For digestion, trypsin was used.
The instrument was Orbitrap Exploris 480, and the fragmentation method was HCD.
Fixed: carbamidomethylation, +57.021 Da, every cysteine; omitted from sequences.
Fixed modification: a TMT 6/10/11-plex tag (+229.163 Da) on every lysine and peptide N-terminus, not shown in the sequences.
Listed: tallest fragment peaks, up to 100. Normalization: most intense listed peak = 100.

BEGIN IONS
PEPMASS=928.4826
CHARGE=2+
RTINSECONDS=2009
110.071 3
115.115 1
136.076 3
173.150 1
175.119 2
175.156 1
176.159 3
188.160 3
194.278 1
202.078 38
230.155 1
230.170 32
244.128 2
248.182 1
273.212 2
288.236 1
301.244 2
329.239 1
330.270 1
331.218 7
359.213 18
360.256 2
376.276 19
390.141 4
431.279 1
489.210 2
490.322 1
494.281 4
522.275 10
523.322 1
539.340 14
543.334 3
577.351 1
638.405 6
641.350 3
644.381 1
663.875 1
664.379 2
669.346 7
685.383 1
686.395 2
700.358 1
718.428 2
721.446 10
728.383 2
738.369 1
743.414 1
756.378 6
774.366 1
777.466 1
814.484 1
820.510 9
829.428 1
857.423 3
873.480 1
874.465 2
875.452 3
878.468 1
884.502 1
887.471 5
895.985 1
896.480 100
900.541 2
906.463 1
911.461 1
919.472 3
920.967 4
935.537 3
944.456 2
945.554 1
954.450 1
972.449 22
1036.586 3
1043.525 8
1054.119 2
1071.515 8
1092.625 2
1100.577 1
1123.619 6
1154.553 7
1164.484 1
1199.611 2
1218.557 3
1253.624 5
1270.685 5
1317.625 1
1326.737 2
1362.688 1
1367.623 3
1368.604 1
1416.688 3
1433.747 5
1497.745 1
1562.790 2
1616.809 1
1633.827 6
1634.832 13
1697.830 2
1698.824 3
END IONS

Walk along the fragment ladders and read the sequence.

The neutral mass of the precursor (m/z 928.4826, 2+) is 1854.951 Da.

y-ion series, C-terminus onward, starting at 19.018 (water plus a proton):
y1 376.276: +357.258 = K(+229.16)
y2 539.340: +163.064 = Y
y3 638.405: +99.065 = V
y5 884.502: +246.097 = possibly M(+15.99) + V
y7 1100.577: +216.075 = possibly D + T, or E + S
y? 1497.745: +397.168 = unidentified residues
Whole peptide (MH+) minus the last y ion: 358.21 = E with the terminal +229.16

The b-ion series, read from the N-terminus, with a start of 1.007 (one proton):
b1 359.213: +358.206 = E with the terminal +229.16
b2 522.275: +163.062 = Y
b3 669.346: +147.071 = F
b4 756.378: +87.032 = S
b5 857.423: +101.045 = T
b6 972.449: +115.026 = D
b7 1071.515: +99.066 = V
b8 1218.557: +147.042 = M(+15.99)
b9 1317.625: +99.068 = V
The whole peptide (MH+ - H2O) lies 520.32 above the last b ion, matching possibly K(+229.16) + Y

The assignment is EYFSTDVM[+15.9949]VYK, and calculation gives its mass as 1854.948 Da.

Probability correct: 0.99
What each peak is:
immonium Y 136.08
whole tag 230.17
a1 331.22
b1 359.21
y1 376.28
a2 494.28
b2 522.28
y2 539.34
y3 638.41
a3 641.35
b3 669.35
y4-CH4SO 721.45
a4 728.38
b4-H2O 738.37
b4 756.38
y5-CH4SO 820.51
a5 829.43
b5 857.42
y5 884.50
prec-CH4SO 2+ 896.48
prec-H2O 2+ 919.47
y6-CH4SO 935.54
a6 944.46
b6-H2O 954.45
b6 972.45
y7-CH4SO 1036.59
a7 1043.53
b7 1071.52
y7 1100.58
y8-CH4SO 1123.62
b8-CH4SO 1154.55
b8 1218.56
b9-CH4SO 1253.62
y9-CH4SO 1270.69
b9 1317.63
b10-CH4SO 1416.69
y10-CH4SO 1433.75
y10 1497.75